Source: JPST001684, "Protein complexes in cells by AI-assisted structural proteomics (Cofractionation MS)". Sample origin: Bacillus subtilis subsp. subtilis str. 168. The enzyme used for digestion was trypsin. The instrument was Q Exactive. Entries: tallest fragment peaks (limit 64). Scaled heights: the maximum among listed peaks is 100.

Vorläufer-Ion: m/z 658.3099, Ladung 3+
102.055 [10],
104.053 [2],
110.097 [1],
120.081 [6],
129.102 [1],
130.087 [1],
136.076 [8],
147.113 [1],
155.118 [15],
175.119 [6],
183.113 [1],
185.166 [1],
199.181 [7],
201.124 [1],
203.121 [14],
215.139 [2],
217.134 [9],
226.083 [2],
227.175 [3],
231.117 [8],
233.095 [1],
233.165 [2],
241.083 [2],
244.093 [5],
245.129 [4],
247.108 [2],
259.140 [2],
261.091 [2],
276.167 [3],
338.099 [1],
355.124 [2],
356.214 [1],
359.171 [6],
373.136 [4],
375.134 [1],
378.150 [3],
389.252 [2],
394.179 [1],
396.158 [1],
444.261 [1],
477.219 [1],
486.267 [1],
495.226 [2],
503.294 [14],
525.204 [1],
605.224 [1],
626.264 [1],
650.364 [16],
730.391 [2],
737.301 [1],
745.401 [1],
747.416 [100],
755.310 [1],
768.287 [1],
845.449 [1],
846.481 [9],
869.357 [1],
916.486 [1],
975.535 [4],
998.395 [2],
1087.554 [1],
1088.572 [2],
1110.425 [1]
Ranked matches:
- VMYTMENEEVPFNITR - almost certain, 99%
Molecular formula: C86H133N21O28S2
Theoretical neutral mass: 1971.9070 Da
Intensity explained: 84%
Cleavages seen: 14 of 15
Protein: GTPase Obg (obg, P20964)
Position in protein: 347-362
Neutral mass: 1971.908 Da
Identified fragments: 102.055 = immonium E, 104.053 = immonium M, 120.081 = immonium F, 136.076 = immonium Y, 175.119 = y1, 203.121 = a2, 215.139 = internal IT, 217.134 = internal PF-28, 226.083 = internal EN-18, 231.117 = b2, 233.095 = internal TM, 244.093 = internal EN, 245.129 = internal PF, 259.140 = y2-17, 261.091 = internal ME, 276.167 = y2, 355.124 = internal ENE-18, 359.171 = internal PFN, 373.136 = internal ENE, 375.134 = internal MEN, 378.150 = internal MYT-18, 389.252 = y3, 394.179 = b3, 396.158 = internal MYT, 477.219 = b4-18, 486.267 = y4-17, 495.226 = b4, 503.294 = y4, 525.204 = internal YTME, 626.264 = b5, 650.364 = y5, 730.391 = y6-17, 737.301 = b6-18, 747.416 = y6, 755.310 = b6, 846.481 = y7, 869.357 = b7, 975.535 = y8, 998.395 = b8, 1087.554 = y9-17, 1110.425 = b9-17